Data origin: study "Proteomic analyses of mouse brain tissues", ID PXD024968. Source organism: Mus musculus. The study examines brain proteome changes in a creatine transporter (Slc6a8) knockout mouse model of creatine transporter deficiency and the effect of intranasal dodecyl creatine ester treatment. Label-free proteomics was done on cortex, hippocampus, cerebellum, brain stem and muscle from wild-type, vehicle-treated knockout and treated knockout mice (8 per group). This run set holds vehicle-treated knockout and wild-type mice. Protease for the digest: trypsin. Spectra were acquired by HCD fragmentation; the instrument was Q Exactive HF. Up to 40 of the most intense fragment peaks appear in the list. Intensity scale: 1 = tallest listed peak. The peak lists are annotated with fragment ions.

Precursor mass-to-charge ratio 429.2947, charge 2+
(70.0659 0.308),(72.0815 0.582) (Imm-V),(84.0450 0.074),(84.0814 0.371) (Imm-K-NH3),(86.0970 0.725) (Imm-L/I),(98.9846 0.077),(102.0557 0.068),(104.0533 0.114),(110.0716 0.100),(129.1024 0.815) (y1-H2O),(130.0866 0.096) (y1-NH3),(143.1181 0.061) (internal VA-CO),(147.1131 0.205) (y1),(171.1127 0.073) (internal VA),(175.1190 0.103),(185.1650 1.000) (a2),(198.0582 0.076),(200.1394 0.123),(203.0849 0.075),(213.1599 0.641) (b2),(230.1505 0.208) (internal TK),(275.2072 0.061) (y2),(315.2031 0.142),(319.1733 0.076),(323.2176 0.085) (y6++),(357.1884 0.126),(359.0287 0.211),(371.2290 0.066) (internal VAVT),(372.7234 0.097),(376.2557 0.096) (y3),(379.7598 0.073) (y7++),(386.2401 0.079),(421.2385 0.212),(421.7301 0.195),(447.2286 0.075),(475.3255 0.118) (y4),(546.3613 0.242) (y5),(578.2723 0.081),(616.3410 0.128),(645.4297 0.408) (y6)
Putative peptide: VLVAVTKK
Probability correct: 99%
Alternative assignments: none
Mass error: +0.3 ppm
Share of listed intensity explained: 70%
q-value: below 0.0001
From protein: Titin (Ttn, A2ASS6)
Taxon: Mus musculus
Observed mass: 856.575 Da